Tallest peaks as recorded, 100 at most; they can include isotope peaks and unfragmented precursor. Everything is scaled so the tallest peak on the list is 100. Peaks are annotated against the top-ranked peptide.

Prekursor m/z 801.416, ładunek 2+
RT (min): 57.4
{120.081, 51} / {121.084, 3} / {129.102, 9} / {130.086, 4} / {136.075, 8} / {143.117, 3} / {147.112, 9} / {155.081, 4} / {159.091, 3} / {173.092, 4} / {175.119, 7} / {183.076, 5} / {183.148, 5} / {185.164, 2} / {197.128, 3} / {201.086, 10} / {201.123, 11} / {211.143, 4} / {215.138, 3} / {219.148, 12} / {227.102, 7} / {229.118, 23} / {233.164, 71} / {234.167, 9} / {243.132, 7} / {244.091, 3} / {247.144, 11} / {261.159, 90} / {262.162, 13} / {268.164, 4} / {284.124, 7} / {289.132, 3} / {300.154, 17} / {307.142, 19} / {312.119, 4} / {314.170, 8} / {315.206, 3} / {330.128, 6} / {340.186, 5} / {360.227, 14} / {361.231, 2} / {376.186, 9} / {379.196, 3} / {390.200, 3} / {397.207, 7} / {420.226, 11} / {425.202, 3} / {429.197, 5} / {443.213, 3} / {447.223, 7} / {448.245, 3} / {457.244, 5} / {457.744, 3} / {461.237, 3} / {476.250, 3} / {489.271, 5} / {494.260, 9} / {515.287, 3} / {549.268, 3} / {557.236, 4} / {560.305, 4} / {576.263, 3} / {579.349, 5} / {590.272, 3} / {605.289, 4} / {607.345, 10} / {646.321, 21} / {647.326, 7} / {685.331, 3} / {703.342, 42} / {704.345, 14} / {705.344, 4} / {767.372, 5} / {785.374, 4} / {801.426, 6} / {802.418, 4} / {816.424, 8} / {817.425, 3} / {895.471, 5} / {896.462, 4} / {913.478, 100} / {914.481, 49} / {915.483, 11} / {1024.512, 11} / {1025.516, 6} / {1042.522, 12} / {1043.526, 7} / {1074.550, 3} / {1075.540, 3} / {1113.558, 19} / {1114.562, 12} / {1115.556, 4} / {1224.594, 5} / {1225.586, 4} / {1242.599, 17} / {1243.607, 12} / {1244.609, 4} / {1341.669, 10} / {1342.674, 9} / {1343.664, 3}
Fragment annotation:
y1 147.112
y2 307.142
y3 420.226
y4 549.268
y5 646.321
y6 703.342
y7 816.424
y8 913.478
y8 2+ 457.244
y9 1042.522
y10 1113.558
y11 1242.599
y12 1341.669
b2 261.159
b3 360.227
b4 489.271
b5 560.305
y1-H2O 129.102
y1-NH3 130.086
y2-H2O 289.132
y6-H2O 685.331
y8-H2O 895.471
y9-H2O 1024.512
y11-H2O 1224.594
a2 233.164
internal GP 155.081
internal EA-CO 173.092
internal EA-H2O 183.076
internal PL-CO 183.148
internal EA 201.086
internal VE-CO 201.123
internal PL 211.143
internal EL-CO 215.138
internal FV-CO 219.148
internal EP 227.102
internal VE 229.118
internal EL 243.132
internal FV 247.144
internal PLG 268.164
internal GPE 284.124
internal VEA 300.154
internal EAE-H2O 312.119
internal EAE 330.128
internal EPL 340.186
internal FVE 376.186
internal EPLG 397.207
internal VEAE 429.197
internal FVEA 447.223
internal PLGPE 494.260
internal PLGPEL 607.345
Imm-F 120.081
Imm-F isotope 121.084
a2 isotope 234.167
b2 isotope 262.162
b3 isotope 361.231
y8 2+ isotope 457.744
y5 isotope 647.326
y6 isotope 704.345
y6 2nd isotope 705.344
y7 isotope 817.425
y8 isotope 914.481
y8 2nd isotope 915.483
y9-H2O isotope 1025.516
y9 isotope 1043.526
y10 isotope 1114.562
y10 2nd isotope 1115.556
y11 isotope 1243.607
y11 2nd isotope 1244.609
y12 isotope 1342.674
ID: LFVEAEPLGPELC(cam)K
Match probability: 0.99
Next best: n/a
Modified residues: carbamidomethylation on C13
Elemental formula: C73H116N16O22S
Intensity explained: 89%
Cleavages seen: 12 of 13
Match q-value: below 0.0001
Source protein: Tr-type G domain-containing protein (PTTT1_LOCUS10886, A0A8J9X1A3)
Location: 493-506
Measured neutral mass: 1600.817 Da
Stretches of unproven order: L1-F2

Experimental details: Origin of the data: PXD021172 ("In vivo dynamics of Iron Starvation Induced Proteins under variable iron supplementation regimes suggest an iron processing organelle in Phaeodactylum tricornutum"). The sample is from Phaeodactylum tricornutum. Experimental condition: material: cells. The digestion used trypsin. The mass spectrometer used for acquisition was Q Exactive Plus.